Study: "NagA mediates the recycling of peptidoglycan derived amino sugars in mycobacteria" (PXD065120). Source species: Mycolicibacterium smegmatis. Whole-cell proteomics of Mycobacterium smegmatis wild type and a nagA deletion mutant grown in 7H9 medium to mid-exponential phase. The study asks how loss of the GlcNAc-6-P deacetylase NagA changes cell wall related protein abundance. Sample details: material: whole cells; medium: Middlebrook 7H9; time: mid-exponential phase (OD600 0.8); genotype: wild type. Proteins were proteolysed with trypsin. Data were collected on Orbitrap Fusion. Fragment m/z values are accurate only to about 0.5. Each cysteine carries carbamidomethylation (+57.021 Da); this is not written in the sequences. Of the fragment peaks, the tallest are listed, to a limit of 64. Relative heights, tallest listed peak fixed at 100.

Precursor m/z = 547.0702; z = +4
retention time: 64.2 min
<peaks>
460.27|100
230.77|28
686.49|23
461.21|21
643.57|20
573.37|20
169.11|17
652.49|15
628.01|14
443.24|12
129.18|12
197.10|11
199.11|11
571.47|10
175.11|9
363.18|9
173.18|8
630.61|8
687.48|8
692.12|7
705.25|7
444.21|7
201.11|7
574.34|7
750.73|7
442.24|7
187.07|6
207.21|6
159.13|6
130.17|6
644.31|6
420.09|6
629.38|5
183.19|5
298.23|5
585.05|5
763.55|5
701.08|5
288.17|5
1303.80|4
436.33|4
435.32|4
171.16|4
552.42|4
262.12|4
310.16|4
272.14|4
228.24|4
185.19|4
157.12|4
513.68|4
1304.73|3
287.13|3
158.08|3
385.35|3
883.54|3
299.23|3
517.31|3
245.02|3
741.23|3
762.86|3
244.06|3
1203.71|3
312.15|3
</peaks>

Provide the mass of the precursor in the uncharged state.
By the relation M = (m/z − 1.00728) × 4, M is 2184.252 Da.

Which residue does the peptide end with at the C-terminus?
R, that is, arginine.

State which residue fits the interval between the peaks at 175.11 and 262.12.
The spacing of 87.01 matches serine (S), whose residue mass is 87.03.

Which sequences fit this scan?
KVTDKPVTVSFTPVLIPTSR
Assignment confidence: 0.99

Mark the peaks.
157.12  y1-H2O
175.11  y1
228.24  b2
230.77  y4++
244.06  y2-H2O
262.12  y2
312.15  b3-NH3
363.18  y3
443.24  y4-NH3
460.27  y4
461.21  y4 iso1
573.37  y5
574.34  y5 iso1
643.57  b12-H2O++
652.49  b12++
686.49  y6
687.48  y6 iso1
1303.80  b12
1304.73  b12 iso1

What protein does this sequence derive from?
N-acetyl-gamma-glutamyl-phosphate reductase (argC, I7GAG8), residues 220 to 239.